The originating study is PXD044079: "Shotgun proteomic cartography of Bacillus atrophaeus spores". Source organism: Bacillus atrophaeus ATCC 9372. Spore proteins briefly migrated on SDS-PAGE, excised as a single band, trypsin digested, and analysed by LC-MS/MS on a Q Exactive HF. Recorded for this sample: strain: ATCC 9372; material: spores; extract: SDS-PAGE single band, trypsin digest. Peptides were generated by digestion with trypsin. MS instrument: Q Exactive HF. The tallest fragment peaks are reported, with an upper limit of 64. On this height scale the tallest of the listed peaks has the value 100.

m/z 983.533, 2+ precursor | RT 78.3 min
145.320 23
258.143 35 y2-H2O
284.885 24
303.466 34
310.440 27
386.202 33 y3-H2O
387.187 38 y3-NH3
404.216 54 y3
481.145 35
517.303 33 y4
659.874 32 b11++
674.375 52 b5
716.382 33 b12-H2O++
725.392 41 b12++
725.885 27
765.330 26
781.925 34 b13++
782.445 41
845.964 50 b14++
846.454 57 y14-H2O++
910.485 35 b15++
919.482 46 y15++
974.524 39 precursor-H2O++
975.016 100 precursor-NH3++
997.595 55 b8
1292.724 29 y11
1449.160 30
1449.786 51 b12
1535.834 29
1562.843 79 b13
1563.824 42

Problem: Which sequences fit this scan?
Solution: KQFNRPIISFSMIQEK
Probability: 0.99
Close rivals: nothing close